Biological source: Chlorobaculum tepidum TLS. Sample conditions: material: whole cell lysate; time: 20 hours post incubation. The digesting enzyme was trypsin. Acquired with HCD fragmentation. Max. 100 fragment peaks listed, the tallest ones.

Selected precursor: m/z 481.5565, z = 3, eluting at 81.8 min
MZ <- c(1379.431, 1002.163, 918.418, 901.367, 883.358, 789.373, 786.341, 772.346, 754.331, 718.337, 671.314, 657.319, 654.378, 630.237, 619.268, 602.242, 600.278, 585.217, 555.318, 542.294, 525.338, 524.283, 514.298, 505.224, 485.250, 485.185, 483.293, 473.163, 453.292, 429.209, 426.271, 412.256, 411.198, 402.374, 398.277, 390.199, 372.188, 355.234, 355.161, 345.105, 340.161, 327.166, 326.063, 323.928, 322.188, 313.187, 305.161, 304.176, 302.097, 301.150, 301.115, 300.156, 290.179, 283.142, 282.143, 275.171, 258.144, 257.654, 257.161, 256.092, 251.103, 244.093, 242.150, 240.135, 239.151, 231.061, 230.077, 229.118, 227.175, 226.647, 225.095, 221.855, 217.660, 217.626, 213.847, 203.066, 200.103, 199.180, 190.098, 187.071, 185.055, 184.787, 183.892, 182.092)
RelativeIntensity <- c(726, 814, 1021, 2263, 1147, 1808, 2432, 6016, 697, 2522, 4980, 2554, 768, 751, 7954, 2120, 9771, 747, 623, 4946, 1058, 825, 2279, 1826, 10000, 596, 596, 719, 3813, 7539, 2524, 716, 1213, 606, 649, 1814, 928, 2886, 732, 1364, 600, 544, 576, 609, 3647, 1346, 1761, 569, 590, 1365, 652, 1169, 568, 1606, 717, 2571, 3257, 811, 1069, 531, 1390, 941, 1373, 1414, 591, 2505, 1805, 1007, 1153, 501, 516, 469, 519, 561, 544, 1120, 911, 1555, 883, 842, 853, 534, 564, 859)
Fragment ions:
y2 +FR	322.188
y3 +Y	485.250
y4 +D	600.278
y5 +A	671.314
y6 +D	786.341
y7 +D	901.367
b3 +KGD	301.150
b4 +A	372.188
b5 +G	429.209
b6 +I	542.294
b7 +D	657.319
b8 +D	772.346
y2-H2O	304.176
y2-NH3	305.161
y7-H2O	883.358
b3-H2O	283.142
b4-NH3	355.161
b5-H2O	411.198
b6-H2O	524.283
b8-H2O	754.331
a6	514.298
internal DA	187.071
internal DD-CO	203.066
internal ID	229.118
internal DD	231.061
internal AGI	242.150
internal GDA	244.093
internal GDAG	301.115
internal DDA	302.097
Leading candidate: KGDAGIDDADYFR, 99%
Molecular formula: C62H91N17O23
Calculated monoisotopic mass: 1441.6474 Da
Backbone bonds with an ion: 9 of 12
Protein's organism: Chlorobaculum tepidum
Neutral mass: 1441.648 Da